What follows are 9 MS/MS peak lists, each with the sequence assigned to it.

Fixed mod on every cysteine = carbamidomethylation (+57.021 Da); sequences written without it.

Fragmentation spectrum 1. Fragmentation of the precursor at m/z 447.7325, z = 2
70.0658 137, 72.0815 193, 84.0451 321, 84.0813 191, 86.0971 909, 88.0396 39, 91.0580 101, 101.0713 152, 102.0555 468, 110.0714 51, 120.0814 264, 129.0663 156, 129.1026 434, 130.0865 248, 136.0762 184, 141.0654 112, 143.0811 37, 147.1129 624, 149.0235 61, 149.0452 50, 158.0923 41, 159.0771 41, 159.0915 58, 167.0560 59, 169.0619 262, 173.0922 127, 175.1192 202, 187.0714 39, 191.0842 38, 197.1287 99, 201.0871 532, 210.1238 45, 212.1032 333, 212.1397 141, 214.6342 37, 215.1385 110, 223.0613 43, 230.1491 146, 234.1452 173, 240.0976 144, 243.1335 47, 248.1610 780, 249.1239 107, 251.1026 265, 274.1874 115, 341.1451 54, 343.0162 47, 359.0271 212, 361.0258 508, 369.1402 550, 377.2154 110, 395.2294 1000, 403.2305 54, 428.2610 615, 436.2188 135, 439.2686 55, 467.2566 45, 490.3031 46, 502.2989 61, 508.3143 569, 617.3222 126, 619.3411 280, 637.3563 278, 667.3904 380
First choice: EGAEIFTK
Conf.: near certain
What each peak is:
70.0658 137 = ?, 72.0815 193 = ?, 84.0451 321 = immonium E-H2O, 84.0813 191 = immonium K-NH3, 86.0971 909 = immonium L/I, 88.0396 39 = ?, 91.0580 101 = ?, 101.0713 152 = int GA-CO, 102.0555 468 = a1, 110.0714 51 = ?, 120.0814 264 = immonium F, 129.0663 156 = int GA, 129.1026 434 = y1-H2O, 130.0865 248 = y1-NH3, 136.0762 184 = ?, 141.0654 112 = ?, 143.0811 37 = ?, 147.1129 624 = y1, 149.0235 61 = ?, 149.0452 50 = ?, 158.0923 41 = ?, 159.0771 41 = a2, 159.0915 58 = ?, 167.0560 59 = ?, 169.0619 262 = b2-H2O, 173.0922 127 = int AE-CO, 175.1192 202 = ?, 187.0714 39 = b2, 191.0842 38 = ?, 197.1287 99 = ?, 201.0871 532 = int AE, 210.1238 45 = ?, 212.1032 333 = ?, 212.1397 141 = ?, 214.6342 37 = ?, 215.1385 110 = int EI-CO, 223.0613 43 = ?, 230.1491 146 = y2-H2O, 234.1452 173 = ?, 240.0976 144 = b3-H2O, 243.1335 47 = int EI, 248.1610 780 = y2, 249.1239 107 = int FT, 251.1026 265 = ?, 274.1874 115 = ?, 341.1451 54 = ?, 343.0162 47 = ?, 359.0271 212 = ?, 361.0258 508 = ?, 369.1402 550 = b4-H2O, 377.2154 110 = y3-H2O, 395.2294 1000 = y3, 403.2305 54 = ?, 428.2610 615 = ?, 436.2188 135 = ?, 439.2686 55 = ?, 467.2566 45 = ?, 490.3031 46 = y4-H2O, 502.2989 61 = ?, 508.3143 569 = y4, 617.3222 126 = ?, 619.3411 280 = y5-H2O, 637.3563 278 = y5, 667.3904 380 = ?

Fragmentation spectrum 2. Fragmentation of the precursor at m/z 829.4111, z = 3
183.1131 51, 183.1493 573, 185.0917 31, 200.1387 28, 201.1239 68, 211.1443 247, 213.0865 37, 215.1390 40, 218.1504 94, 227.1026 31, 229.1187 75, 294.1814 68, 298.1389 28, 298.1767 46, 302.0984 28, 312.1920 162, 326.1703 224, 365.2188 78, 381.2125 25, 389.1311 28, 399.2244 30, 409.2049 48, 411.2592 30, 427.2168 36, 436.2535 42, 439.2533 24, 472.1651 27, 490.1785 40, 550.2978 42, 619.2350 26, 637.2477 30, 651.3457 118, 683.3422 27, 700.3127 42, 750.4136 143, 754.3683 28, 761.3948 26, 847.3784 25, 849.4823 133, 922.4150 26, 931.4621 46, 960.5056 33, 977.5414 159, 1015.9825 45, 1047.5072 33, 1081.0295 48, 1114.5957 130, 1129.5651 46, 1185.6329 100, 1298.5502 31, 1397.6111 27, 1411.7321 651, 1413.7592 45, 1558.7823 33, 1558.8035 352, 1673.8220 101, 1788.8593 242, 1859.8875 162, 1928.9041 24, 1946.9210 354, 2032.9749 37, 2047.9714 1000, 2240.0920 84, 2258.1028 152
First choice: IDPITSADDFPEAHQVVTNAFAK
Conf.: near certain
What each peak is:
183.1131 51 = y3^2, 183.1493 573 = int PI-CO, 185.0917 31 = int DP-CO, 200.1387 28 = y2-H2O, 201.1239 68 = a2, 211.1443 247 = int PI, 213.0865 37 = int DP, 215.1390 40 = int IT, 218.1504 94 = y2, 227.1026 31 = int PE, 229.1187 75 = b2, 294.1814 68 = int PIT-H2O, 298.1389 28 = int PEA, 298.1767 46 = a3, 302.0984 28 = int ADD, 312.1920 162 = int PIT, 326.1703 224 = b3, 365.2188 78 = y3, 381.2125 25 = ?, 389.1311 28 = int SADD, 399.2244 30 = int PITS, 409.2049 48 = ?, 411.2592 30 = a4, 427.2168 36 = int DPIT, 436.2535 42 = y4, 439.2533 24 = b4, 472.1651 27 = ?, 490.1785 40 = ?, 550.2978 42 = y5, 619.2350 26 = ?, 637.2477 30 = ?, 651.3457 118 = y6, 683.3422 27 = ?, 700.3127 42 = ?, 750.4136 143 = y7, 754.3683 28 = ?, 761.3948 26 = ?, 847.3784 25 = ?, 849.4823 133 = y8, 922.4150 26 = ?, 931.4621 46 = ?, 960.5056 33 = y9-NH3, 977.5414 159 = y9, 1015.9825 45 = y19-NH3^2, 1047.5072 33 = ?, 1081.0295 48 = y20^2, 1114.5957 130 = y10, 1129.5651 46 = y21^2, 1185.6329 100 = y11, 1298.5502 31 = ?, 1397.6111 27 = ?, 1411.7321 651 = y13, 1413.7592 45 = ?, 1558.7823 33 = ?, 1558.8035 352 = y14, 1673.8220 101 = y15, 1788.8593 242 = y16, 1859.8875 162 = y17, 1928.9041 24 = y18-H2O, 1946.9210 354 = y18, 2032.9749 37 = b19-H2O, 2047.9714 1000 = y19, 2240.0920 84 = y21-H2O, 2258.1028 152 = y21

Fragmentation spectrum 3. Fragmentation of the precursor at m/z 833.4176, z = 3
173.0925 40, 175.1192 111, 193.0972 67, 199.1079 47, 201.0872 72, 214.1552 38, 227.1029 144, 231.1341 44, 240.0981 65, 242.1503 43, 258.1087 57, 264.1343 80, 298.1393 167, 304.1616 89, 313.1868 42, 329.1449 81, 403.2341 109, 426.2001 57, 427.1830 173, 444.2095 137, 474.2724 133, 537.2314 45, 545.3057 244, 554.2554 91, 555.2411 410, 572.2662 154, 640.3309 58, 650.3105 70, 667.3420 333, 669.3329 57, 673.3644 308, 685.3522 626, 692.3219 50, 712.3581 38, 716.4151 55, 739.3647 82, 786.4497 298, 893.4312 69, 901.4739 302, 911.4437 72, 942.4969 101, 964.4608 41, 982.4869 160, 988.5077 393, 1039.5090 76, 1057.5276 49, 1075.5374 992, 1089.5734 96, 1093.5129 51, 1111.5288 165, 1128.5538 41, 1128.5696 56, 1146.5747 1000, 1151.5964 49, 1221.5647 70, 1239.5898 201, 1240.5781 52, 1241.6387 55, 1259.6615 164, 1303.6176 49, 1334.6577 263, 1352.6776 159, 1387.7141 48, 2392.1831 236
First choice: EADKQIPEAEQLASSDIQAAVER
Conf.: near certain
What each peak is:
173.0925 40 = a2, 175.1192 111 = y1, 193.0972 67 = ?, 199.1079 47 = int PE-CO, 201.0872 72 = b2, 214.1552 38 = int QI-CO, 227.1029 144 = int PE, 231.1341 44 = ?, 240.0981 65 = int EQ-H2O, 242.1503 43 = int QI, 258.1087 57 = int EQ, 264.1343 80 = ?, 298.1393 167 = int PEA, 304.1616 89 = y2, 313.1868 42 = int QLA, 329.1449 81 = int AEQ, 403.2341 109 = y3, 426.2001 57 = b4-H2O, 427.1830 173 = b4-NH3, 444.2095 137 = b4, 474.2724 133 = y4, 537.2314 45 = ?, 545.3057 244 = y5, 554.2554 91 = b5-H2O, 555.2411 410 = b5-NH3, 572.2662 154 = b5, 640.3309 58 = ?, 650.3105 70 = ?, 667.3420 333 = b6-H2O, 669.3329 57 = ?, 673.3644 308 = y6, 685.3522 626 = b6, 692.3219 50 = ?, 712.3581 38 = b13^2, 716.4151 55 = ?, 739.3647 82 = ?, 786.4497 298 = y7, 893.4312 69 = b8-H2O, 901.4739 302 = y8, 911.4437 72 = b8, 942.4969 101 = ?, 964.4608 41 = ?, 982.4869 160 = b9, 988.5077 393 = y9, 1039.5090 76 = b20-H2O^2, 1057.5276 49 = y10-H2O, 1075.5374 992 = y10, 1089.5734 96 = ?, 1093.5129 51 = b10-H2O, 1111.5288 165 = b10, 1128.5538 41 = ?, 1128.5696 56 = y11-H2O, 1146.5747 1000 = y11, 1151.5964 49 = ?, 1221.5647 70 = b11-H2O, 1239.5898 201 = b11, 1240.5781 52 = ?, 1241.6387 55 = y12-H2O, 1259.6615 164 = y12, 1303.6176 49 = ?, 1334.6577 263 = b12-H2O, 1352.6776 159 = b12, 1387.7141 48 = y13, 2392.1831 236 = ?

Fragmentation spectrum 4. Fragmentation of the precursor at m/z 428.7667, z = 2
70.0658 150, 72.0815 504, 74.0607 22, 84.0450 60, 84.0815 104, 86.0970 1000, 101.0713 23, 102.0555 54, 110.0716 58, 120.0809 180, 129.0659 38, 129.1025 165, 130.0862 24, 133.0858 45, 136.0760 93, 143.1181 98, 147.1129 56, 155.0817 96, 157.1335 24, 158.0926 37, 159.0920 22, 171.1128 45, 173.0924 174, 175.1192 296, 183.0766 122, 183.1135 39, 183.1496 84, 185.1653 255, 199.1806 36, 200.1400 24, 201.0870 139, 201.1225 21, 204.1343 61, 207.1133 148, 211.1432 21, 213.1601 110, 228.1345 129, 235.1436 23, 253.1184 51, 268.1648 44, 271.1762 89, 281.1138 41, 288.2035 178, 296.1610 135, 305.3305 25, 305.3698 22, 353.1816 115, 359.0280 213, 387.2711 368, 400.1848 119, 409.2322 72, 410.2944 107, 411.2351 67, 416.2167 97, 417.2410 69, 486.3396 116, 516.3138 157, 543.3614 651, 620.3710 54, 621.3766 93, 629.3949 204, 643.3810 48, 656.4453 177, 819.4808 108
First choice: EALGVVLR
Conf.: near certain
What each peak is:
70.0658 150 = ?, 72.0815 504 = immonium V, 74.0607 22 = ?, 84.0450 60 = immonium E-H2O, 84.0815 104 = ?, 86.0970 1000 = immonium L/I, 101.0713 23 = ?, 102.0555 54 = a1, 110.0716 58 = ?, 120.0809 180 = ?, 129.0659 38 = ?, 129.1025 165 = ?, 130.0862 24 = ?, 133.0858 45 = ?, 136.0760 93 = ?, 143.1181 98 = int LG-CO, 147.1129 56 = ?, 155.0817 96 = ?, 157.1335 24 = ?, 158.0926 37 = y1-NH3, 159.0920 22 = ?, 171.1128 45 = int LG, 173.0924 174 = a2, 175.1192 296 = y1, 183.0766 122 = b2-H2O, 183.1135 39 = ?, 183.1496 84 = ?, 185.1653 255 = int VL-CO, 199.1806 36 = ?, 200.1400 24 = ?, 201.0870 139 = b2, 201.1225 21 = ?, 204.1343 61 = ?, 207.1133 148 = ?, 211.1432 21 = ?, 213.1601 110 = int VL, 228.1345 129 = ?, 235.1436 23 = ?, 253.1184 51 = ?, 268.1648 44 = ?, 271.1762 89 = y2-NH3, 281.1138 41 = ?, 288.2035 178 = y2, 296.1610 135 = b3-H2O, 305.3305 25 = ?, 305.3698 22 = ?, 353.1816 115 = b4-H2O, 359.0280 213 = ?, 387.2711 368 = y3, 400.1848 119 = ?, 409.2322 72 = ?, 410.2944 107 = ?, 411.2351 67 = ?, 416.2167 97 = ?, 417.2410 69 = ?, 486.3396 116 = y4, 516.3138 157 = ?, 543.3614 651 = y5, 620.3710 54 = ?, 621.3766 93 = ?, 629.3949 204 = ?, 643.3810 48 = ?, 656.4453 177 = y6, 819.4808 108 = ?

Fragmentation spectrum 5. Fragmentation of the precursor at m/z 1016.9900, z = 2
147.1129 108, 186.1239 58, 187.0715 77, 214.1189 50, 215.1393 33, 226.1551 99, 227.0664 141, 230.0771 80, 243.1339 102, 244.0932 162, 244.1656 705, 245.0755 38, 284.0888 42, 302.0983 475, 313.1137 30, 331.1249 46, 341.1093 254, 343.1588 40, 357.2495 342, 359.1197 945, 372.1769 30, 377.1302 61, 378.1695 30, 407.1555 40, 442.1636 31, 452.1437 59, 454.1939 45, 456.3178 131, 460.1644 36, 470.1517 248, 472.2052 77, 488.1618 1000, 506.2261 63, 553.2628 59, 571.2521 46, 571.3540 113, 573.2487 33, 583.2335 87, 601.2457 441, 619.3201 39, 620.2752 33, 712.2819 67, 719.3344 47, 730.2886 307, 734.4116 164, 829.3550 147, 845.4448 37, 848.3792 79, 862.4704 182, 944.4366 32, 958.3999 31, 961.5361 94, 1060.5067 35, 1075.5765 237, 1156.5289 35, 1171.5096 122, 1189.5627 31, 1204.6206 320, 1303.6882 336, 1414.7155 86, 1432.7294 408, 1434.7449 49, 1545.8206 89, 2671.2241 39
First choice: [Acetyl]-SDGGEIEVENVQYDVLPK
Conf.: near certain
What each peak is:
147.1129 108 = y1, 186.1239 58 = int NV-CO, 187.0715 77 = int GE, 214.1189 50 = int NV, 215.1393 33 = int EI-CO, 226.1551 99 = y2-H2O, 227.0664 141 = b2-H2O, 230.0771 80 = int DGG, 243.1339 102 = int EI, 244.0932 162 = int EN, 244.1656 705 = y2, 245.0755 38 = b2, 284.0888 42 = b3-H2O, 302.0983 475 = b3, 313.1137 30 = ?, 331.1249 46 = a4, 341.1093 254 = b4-H2O, 343.1588 40 = int VEN, 357.2495 342 = y3, 359.1197 945 = b4, 372.1769 30 = int EIE, 377.1302 61 = ?, 378.1695 30 = ?, 407.1555 40 = int QYD, 442.1636 31 = ?, 452.1437 59 = ?, 454.1939 45 = ?, 456.3178 131 = y4, 460.1644 36 = a5, 470.1517 248 = b5-H2O, 472.2052 77 = int EVEN, 488.1618 1000 = b5, 506.2261 63 = int VQYD, 553.2628 59 = ?, 571.2521 46 = ?, 571.3540 113 = ?, 573.2487 33 = a6, 583.2335 87 = b6-H2O, 601.2457 441 = b6, 619.3201 39 = ?, 620.2752 33 = ?, 712.2819 67 = b7-H2O, 719.3344 47 = ?, 730.2886 307 = b7, 734.4116 164 = y6, 829.3550 147 = b8, 845.4448 37 = y7-NH3, 848.3792 79 = ?, 862.4704 182 = y7, 944.4366 32 = ?, 958.3999 31 = b9, 961.5361 94 = y8, 1060.5067 35 = ?, 1075.5765 237 = y9, 1156.5289 35 = ?, 1171.5096 122 = b11, 1189.5627 31 = ?, 1204.6206 320 = y10, 1303.6882 336 = y11, 1414.7155 86 = y12-H2O, 1432.7294 408 = y12, 1434.7449 49 = ?, 1545.8206 89 = y13, 2671.2241 39 = ?

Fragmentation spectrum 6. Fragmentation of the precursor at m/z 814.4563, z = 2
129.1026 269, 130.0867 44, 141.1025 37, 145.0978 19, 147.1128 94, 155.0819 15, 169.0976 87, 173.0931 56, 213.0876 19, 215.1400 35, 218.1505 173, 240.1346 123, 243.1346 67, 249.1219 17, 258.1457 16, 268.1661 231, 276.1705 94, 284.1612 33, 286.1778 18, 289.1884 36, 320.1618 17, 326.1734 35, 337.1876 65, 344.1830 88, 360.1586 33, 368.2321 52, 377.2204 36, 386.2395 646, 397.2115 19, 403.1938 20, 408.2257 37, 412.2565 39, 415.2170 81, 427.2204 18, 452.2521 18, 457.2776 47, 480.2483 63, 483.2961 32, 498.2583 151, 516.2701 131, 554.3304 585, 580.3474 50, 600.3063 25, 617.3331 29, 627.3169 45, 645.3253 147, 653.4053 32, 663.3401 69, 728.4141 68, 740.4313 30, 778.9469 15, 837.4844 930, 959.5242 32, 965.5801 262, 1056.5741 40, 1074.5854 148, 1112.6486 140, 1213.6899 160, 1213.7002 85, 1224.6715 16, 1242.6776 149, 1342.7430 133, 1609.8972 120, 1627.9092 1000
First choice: ATLETFKPSVPAPAAK
Conf.: near certain
What each peak is:
129.1026 269 = y1-H2O, 130.0867 44 = y1-NH3, 141.1025 37 = int PA-CO, 145.0978 19 = a2, 147.1128 94 = y1, 155.0819 15 = b2-H2O, 169.0976 87 = int PA, 173.0931 56 = b2, 213.0876 19 = ?, 215.1400 35 = int TL, 218.1505 173 = y2, 240.1346 123 = int APA, 243.1346 67 = int LE, 249.1219 17 = int TF, 258.1457 16 = ?, 268.1661 231 = b3-H2O, 276.1705 94 = int FK, 284.1612 33 = int PSV, 286.1778 18 = b3, 289.1884 36 = y3, 320.1618 17 = ?, 326.1734 35 = int TLE-H2O, 337.1876 65 = int PAPA, 344.1830 88 = int TLE, 360.1586 33 = ?, 368.2321 52 = y4-H2O, 377.2204 36 = int TFK, 386.2395 646 = y4, 397.2115 19 = b4-H2O, 403.1938 20 = ?, 408.2257 37 = int PAPAA, 412.2565 39 = int KPSV, 415.2170 81 = b4, 427.2204 18 = ?, 452.2521 18 = int PSVPA, 457.2776 47 = y5, 480.2483 63 = ?, 483.2961 32 = y10^2, 498.2583 151 = b5-H2O, 516.2701 131 = b5, 554.3304 585 = y6, 580.3474 50 = ?, 600.3063 25 = ?, 617.3331 29 = ?, 627.3169 45 = ?, 645.3253 147 = b6-H2O, 653.4053 32 = y7, 663.3401 69 = b6, 728.4141 68 = y14^2, 740.4313 30 = y8, 778.9469 15 = y15^2, 837.4844 930 = y9, 959.5242 32 = ?, 965.5801 262 = y10, 1056.5741 40 = b10-H2O, 1074.5854 148 = b10, 1112.6486 140 = y11, 1213.6899 160 = y12, 1213.7002 85 = ?, 1224.6715 16 = b12-H2O, 1242.6776 149 = b12, 1342.7430 133 = y13, 1609.8972 120 = ?, 1627.9092 1000 = parent

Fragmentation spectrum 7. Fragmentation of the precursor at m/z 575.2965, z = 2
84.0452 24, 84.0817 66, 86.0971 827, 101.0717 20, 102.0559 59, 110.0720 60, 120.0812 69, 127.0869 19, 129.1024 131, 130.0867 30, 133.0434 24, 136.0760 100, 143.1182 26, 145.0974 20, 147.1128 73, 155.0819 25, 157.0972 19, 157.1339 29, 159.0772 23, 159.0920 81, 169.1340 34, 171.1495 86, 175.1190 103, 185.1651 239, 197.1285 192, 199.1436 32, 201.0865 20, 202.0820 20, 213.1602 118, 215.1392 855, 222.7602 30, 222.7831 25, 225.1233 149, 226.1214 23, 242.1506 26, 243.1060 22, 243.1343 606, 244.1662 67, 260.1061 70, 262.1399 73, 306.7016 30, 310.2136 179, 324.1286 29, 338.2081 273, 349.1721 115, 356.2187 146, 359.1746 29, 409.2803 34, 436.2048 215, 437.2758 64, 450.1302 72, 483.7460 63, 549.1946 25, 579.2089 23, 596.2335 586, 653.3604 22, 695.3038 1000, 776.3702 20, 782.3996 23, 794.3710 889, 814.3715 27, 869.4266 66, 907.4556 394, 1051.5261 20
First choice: ELIVVCSSDK
Conf.: near certain
What each peak is:
84.0452 24 = immonium E-H2O, 84.0817 66 = immonium K-NH3, 86.0971 827 = immonium L/I, 101.0717 20 = ?, 102.0559 59 = a1, 110.0720 60 = ?, 120.0812 69 = ?, 127.0869 19 = ?, 129.1024 131 = y1-H2O, 130.0867 30 = y1-NH3, 133.0434 24 = immonium C(cam), 136.0760 100 = ?, 143.1182 26 = ?, 145.0974 20 = ?, 147.1128 73 = y1, 155.0819 25 = ?, 157.0972 19 = ?, 157.1339 29 = ?, 159.0772 23 = ?, 159.0920 81 = ?, 169.1340 34 = ?, 171.1495 86 = int VV-CO, 175.1190 103 = ?, 185.1651 239 = int IV-CO, 197.1285 192 = ?, 199.1436 32 = int VV, 201.0865 20 = ?, 202.0820 20 = ?, 213.1602 118 = int IV, 215.1392 855 = a2, 222.7602 30 = ?, 222.7831 25 = ?, 225.1233 149 = b2-H2O, 226.1214 23 = ?, 242.1506 26 = ?, 243.1060 22 = ?, 243.1343 606 = b2, 244.1662 67 = ?, 260.1061 70 = int VC, 262.1399 73 = y2, 306.7016 30 = ?, 310.2136 179 = ?, 324.1286 29 = ?, 338.2081 273 = b3-H2O, 349.1721 115 = y3, 356.2187 146 = b3, 359.1746 29 = int VVC, 409.2803 34 = ?, 436.2048 215 = y4, 437.2758 64 = b4-H2O, 450.1302 72 = int CSSD, 483.7460 63 = ?, 549.1946 25 = ?, 579.2089 23 = y5-NH3, 596.2335 586 = y5, 653.3604 22 = ?, 695.3038 1000 = y6, 776.3702 20 = ?, 782.3996 23 = ?, 794.3710 889 = y7, 814.3715 27 = ?, 869.4266 66 = ?, 907.4556 394 = y8, 1051.5261 20 = ?

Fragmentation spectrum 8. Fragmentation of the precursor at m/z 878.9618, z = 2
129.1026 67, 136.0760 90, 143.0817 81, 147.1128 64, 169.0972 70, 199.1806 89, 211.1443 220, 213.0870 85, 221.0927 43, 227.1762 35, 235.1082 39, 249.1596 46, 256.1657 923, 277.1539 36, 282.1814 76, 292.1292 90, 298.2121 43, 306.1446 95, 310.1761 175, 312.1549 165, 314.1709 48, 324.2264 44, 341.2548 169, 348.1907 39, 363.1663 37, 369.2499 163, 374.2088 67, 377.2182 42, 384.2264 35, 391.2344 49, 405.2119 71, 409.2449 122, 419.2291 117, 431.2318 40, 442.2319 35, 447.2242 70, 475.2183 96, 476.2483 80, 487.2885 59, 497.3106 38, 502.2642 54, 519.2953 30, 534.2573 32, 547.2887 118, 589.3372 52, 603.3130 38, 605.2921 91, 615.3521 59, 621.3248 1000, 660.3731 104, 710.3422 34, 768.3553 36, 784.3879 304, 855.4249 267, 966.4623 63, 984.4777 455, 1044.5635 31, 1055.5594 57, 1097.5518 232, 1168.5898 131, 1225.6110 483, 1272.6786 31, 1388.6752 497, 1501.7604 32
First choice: AALIYGALEAYPDVYK
Conf.: near certain
What each peak is:
129.1026 67 = y1-H2O, 136.0760 90 = immonium Y, 143.0817 81 = b2, 147.1128 64 = y1, 169.0972 70 = ?, 199.1806 89 = int LI-CO, 211.1443 220 = ?, 213.0870 85 = int PD, 221.0927 43 = int YG, 227.1762 35 = int LI, 235.1082 39 = int AY, 249.1596 46 = int IY-CO, 256.1657 923 = b3, 277.1539 36 = int IY, 282.1814 76 = ?, 292.1292 90 = int YGA, 298.2121 43 = int ALI, 306.1446 95 = ?, 310.1761 175 = y2, 312.1549 165 = int PDV, 314.1709 48 = int ALE, 324.2264 44 = ?, 341.2548 169 = a4, 348.1907 39 = ?, 363.1663 37 = ?, 369.2499 163 = b4, 374.2088 67 = ?, 377.2182 42 = ?, 384.2264 35 = ?, 391.2344 49 = y3-H2O, 405.2119 71 = int IYGA, 409.2449 122 = y3, 419.2291 117 = ?, 431.2318 40 = ?, 442.2319 35 = ?, 447.2242 70 = ?, 475.2183 96 = int YPDV, 476.2483 80 = ?, 487.2885 59 = ?, 497.3106 38 = ?, 502.2642 54 = ?, 519.2953 30 = ?, 534.2573 32 = ?, 547.2887 118 = ?, 589.3372 52 = b6, 603.3130 38 = y5-H2O, 605.2921 91 = ?, 615.3521 59 = ?, 621.3248 1000 = y5, 660.3731 104 = b7, 710.3422 34 = ?, 768.3553 36 = ?, 784.3879 304 = y6, 855.4249 267 = y7, 966.4623 63 = y8-H2O, 984.4777 455 = ?, 1044.5635 31 = ?, 1055.5594 57 = ?, 1097.5518 232 = y9, 1168.5898 131 = y10, 1225.6110 483 = y11, 1272.6786 31 = ?, 1388.6752 497 = y12, 1501.7604 32 = y13

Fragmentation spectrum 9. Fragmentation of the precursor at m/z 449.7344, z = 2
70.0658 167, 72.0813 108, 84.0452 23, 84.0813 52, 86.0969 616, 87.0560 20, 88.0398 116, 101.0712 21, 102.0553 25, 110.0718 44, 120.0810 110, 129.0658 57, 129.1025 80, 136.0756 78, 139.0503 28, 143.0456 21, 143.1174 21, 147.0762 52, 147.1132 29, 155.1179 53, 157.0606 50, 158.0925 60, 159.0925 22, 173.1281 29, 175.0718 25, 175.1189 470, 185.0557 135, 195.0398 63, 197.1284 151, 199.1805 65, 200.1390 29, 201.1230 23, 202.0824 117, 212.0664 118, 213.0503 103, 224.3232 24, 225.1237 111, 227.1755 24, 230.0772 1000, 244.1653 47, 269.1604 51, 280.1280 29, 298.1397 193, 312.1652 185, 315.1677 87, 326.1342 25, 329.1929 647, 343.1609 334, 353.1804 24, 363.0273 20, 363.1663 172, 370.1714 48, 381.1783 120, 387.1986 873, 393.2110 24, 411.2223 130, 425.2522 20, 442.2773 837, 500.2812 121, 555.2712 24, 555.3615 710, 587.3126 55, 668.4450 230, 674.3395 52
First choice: [Gln->pyro-Glu]-QLSSIPDR
Conf.: near certain
What each peak is:
70.0658 167 = immonium P, 72.0813 108 = ?, 84.0452 23 = a1, 84.0813 52 = ?, 86.0969 616 = immonium L/I, 87.0560 20 = ?, 88.0398 116 = immonium D, 101.0712 21 = immonium Q, 102.0553 25 = ?, 110.0718 44 = ?, 120.0810 110 = ?, 129.0658 57 = ?, 129.1025 80 = ?, 136.0756 78 = ?, 139.0503 28 = ?, 143.0456 21 = ?, 143.1174 21 = ?, 147.0762 52 = ?, 147.1132 29 = ?, 155.1179 53 = ?, 157.0606 50 = ?, 158.0925 60 = y1-NH3, 159.0925 22 = ?, 173.1281 29 = ?, 175.0718 25 = ?, 175.1189 470 = y1, 185.0557 135 = ?, 195.0398 63 = ?, 197.1284 151 = a2, 199.1805 65 = ?, 200.1390 29 = ?, 201.1230 23 = ?, 202.0824 117 = ?, 212.0664 118 = ?, 213.0503 103 = ?, 224.3232 24 = ?, 225.1237 111 = b2, 227.1755 24 = ?, 230.0772 1000 = ?, 244.1653 47 = ?, 269.1604 51 = ?, 280.1280 29 = ?, 298.1397 193 = ?, 312.1652 185 = ?, 315.1677 87 = ?, 326.1342 25 = ?, 329.1929 647 = ?, 343.1609 334 = ?, 353.1804 24 = ?, 363.0273 20 = ?, 363.1663 172 = ?, 370.1714 48 = y3-NH3, 381.1783 120 = b4-H2O, 387.1986 873 = y3, 393.2110 24 = ?, 411.2223 130 = ?, 425.2522 20 = ?, 442.2773 837 = ?, 500.2812 121 = y4, 555.2712 24 = ?, 555.3615 710 = ?, 587.3126 55 = y5, 668.4450 230 = ?, 674.3395 52 = y6

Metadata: Material from Verticillium dahliae JR2 was analysed. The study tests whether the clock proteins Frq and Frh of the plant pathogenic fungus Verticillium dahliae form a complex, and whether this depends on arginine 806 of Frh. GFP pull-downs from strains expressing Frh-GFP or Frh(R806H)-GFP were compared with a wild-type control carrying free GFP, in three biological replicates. The proteins underwent trypsin digestion. Which instrument? Q Exactive HF. Peaks come from MaxQuant's processed lists, in which most multiply charged fragments are given as 1+.